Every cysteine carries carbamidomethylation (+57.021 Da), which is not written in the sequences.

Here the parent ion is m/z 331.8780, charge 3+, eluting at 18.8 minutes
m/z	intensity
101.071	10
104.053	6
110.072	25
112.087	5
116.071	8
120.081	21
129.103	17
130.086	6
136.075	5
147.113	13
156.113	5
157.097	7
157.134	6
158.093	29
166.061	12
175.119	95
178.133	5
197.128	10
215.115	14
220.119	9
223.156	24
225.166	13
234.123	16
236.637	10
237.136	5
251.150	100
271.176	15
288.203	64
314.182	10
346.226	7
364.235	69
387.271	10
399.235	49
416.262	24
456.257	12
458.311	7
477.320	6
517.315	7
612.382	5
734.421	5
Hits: {"LHILTQLR": "99%"}
PTMs: none | Precursor mass error: -0.9 ppm | Intensity explained: 70% | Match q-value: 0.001 | Protein: DUF721 domain-containing protein (VC_2395, Q9KPH3) | Protein positions: 75-82 | Taxon: Vibrio cholerae
Fragment assignments:
Q immonium: 101.071
H immonium: 110.072
R-17 immonium: 112.087
y1-17: 158.093
y1: 175.119
a2: 223.156
b2: 251.150
y2-17: 271.176
y2: 288.203
b3-18: 346.226
b3: 364.235
y3-17: 399.235
y3: 416.262
b4: 477.320
y4: 517.315
y5-18: 612.382

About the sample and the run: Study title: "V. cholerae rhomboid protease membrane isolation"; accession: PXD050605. The sample comes from Vibrio cholerae O1 biovar El Tor str. N16961. Membrane fractions of Vibrio cholerae wild type, a glpG deletion mutant and an rssP insertion mutant were compared by label-free proteomics. The aim was to find proteins that need the rhomboid proteases GlpG or RssP for membrane localization. Protein cleavage by trypsin. Spectrometer: Orbitrap Fusion Lumos.